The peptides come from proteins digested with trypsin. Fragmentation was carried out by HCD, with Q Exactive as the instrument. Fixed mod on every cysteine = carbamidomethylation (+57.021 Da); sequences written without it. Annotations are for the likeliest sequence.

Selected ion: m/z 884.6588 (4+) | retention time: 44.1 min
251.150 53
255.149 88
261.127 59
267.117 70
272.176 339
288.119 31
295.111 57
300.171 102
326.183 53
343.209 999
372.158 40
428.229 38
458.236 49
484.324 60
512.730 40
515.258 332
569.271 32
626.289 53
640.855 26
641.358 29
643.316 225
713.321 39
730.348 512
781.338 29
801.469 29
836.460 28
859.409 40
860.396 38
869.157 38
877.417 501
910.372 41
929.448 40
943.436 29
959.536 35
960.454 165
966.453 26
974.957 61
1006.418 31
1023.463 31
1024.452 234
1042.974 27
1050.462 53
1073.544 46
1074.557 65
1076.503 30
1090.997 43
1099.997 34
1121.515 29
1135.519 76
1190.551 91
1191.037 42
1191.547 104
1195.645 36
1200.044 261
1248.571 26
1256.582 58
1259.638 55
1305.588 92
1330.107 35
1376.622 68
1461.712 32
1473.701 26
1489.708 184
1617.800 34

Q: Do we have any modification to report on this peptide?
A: Yes. Modification(s): oxidation on M22.

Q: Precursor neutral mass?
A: In daltons, 3534.606, from (m/z − 1.00728) × 4.

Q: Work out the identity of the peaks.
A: y3 +PAR 343.209; y4 +D 458.236; y5 +G 515.258; y6 +Q 643.316; y7 +S 730.348; y8 +F 877.417; y9 +M[Oxidation] 1024.452; y9^2+ 512.730; y10^2+ +I 569.271; b2 +WI 300.171; b3 +Q 428.229; b7 929.448; b9 +FN 1190.551; b10 +D 1305.588; b11 +A 1376.622; b12 +L 1489.708; b13 +K 1617.800; b16^2+ +DTD 974.957; b18^2+ +YS 1099.997; b19^2+ +A 1135.519; b20^2+ +E 1200.044; b21^2+ +I 1256.582; b22^2+ +M[Oxidation] 1330.107; y3-NH3 326.183; y6-NH3 626.289; y7-NH3 713.321; y8-H2O 859.409; y8-NH3 860.396; y9-CH4SO 960.454; y10-CH4SO 1073.544; y11-H2O 1248.571; b18-H2O^2+ 1090.997; b20-H2O^2+ 1191.037; a2 272.176; a12 1461.712; internal-IM[Oxidation] 261.127; internal-M[Oxidation]F-CO 267.117; internal-SAE 288.119; internal-M[Oxidation]F 295.111; b20-H2O^2+ iso1 1191.547

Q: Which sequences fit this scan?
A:
  WIQDETRFNDALKDTDYSAEIM[Oxidation]FSQGDPAR [99%]

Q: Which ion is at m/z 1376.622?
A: m/z 1376.622 is labelled b11, which refers to the first 11 residues (WIQDETRFNDA), charge 1+.

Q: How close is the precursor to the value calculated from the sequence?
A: The expected m/z is 884.6572, making the error +1.8 ppm.

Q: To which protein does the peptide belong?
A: Periplasmic sugar-binding protein (rbsB, B5Y8T2, Coprothermobacter proteolyticus), residues 47 to 76.

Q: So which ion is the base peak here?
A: m/z: 343.209 | Ion: y3 | Description: the last 3 residues (PAR), charge 1+